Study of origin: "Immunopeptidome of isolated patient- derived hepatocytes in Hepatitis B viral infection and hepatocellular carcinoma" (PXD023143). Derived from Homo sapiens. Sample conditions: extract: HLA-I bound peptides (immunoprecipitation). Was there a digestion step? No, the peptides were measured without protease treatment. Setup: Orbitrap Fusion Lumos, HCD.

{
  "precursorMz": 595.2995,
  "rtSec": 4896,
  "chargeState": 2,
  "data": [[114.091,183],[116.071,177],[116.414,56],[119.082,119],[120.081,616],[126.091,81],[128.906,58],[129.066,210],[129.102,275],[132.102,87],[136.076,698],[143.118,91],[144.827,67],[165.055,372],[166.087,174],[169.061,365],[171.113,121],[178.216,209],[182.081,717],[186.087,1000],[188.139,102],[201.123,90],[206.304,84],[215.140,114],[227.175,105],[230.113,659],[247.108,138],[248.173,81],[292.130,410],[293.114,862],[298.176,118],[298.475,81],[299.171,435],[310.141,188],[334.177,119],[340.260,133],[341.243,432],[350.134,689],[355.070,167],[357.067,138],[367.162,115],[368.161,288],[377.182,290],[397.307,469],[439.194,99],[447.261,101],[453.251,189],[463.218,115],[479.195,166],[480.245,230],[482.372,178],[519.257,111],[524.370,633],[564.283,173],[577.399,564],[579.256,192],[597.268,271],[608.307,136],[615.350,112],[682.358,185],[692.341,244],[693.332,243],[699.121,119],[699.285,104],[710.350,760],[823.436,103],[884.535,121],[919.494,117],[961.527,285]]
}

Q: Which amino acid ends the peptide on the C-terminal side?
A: It is tyrosine (Y).

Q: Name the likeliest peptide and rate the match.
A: TQFYGIIGQY (99%)

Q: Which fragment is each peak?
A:
ion	m/z
imm. F	120.081
imm. Y	136.076
y1	182.081
b2	230.113
y2-H2O	292.130
y2-NH3	293.114
int. IGQ	299.171
y2	310.141
int. YGI	334.177
y3-NH3	350.134
y3	367.162
int. FYG	368.161
b3	377.182
int. YGII	447.261
y4-NH3	463.218
y4	480.245
b5-H2O	579.256
b5	597.268
a6	682.358
b6-H2O	692.341
b6-NH3	693.332
b6	710.350
b7	823.436

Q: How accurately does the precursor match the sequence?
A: The calculated m/z comes out at 595.2980, for an error of +2.5 ppm.

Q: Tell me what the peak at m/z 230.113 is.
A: m/z 230.113 is due to b2, that is, the first 2 residues (TQ), charge 1+.

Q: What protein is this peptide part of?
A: Carboxypeptidase B2 (CPB2, Q96IY4), residues 199 to 208.